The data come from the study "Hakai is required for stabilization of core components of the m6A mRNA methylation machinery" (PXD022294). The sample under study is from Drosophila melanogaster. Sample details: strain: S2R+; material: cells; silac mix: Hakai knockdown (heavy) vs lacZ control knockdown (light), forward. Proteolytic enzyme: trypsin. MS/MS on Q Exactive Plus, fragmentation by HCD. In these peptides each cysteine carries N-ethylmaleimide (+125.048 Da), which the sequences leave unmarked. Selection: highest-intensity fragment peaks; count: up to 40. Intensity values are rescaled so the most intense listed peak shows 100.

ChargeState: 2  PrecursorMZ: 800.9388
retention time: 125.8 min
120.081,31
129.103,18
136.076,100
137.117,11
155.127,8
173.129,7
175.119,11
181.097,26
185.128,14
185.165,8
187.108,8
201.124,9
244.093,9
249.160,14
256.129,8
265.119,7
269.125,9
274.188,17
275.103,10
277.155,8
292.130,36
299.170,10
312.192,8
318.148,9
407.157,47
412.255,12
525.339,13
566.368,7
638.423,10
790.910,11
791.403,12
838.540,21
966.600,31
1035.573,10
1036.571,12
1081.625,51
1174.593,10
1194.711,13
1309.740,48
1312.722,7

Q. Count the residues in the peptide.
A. 14 amino acid residues.

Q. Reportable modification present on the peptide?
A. Yes, the following: a heavy SILAC label on R14.

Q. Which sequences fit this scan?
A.
1) YQDIDGASLLLLNR[Label:13C(6)15N(4)] (confidence 90%)

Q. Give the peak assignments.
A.
mz,ion
185.128,y(1)
299.170,y(2)
412.255,y(3)
525.339,y(4)
638.423,y(5)
838.540,y(7)
966.600,y(9)
1081.625,y(10)
1194.711,y(11)
1309.740,y(12)
292.130,b(2)
407.157,b(3)
275.103,b(2)-NH3
173.129,internal-SL-CO
201.124,internal-SL
244.093,internal-QD
136.076,imm(Y)

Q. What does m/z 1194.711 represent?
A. m/z 1194.711 is y(11): the last 11 residues (IDGASLLLLNR), charge 1+.

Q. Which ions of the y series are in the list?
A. y1, y2, y3, y4, y5, y7, y9, y10, y11 and y12.

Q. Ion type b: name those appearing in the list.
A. b2 and b3.

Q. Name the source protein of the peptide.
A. EG:100G10.6 protein (Lint-O, O76866), residues 396 to 409.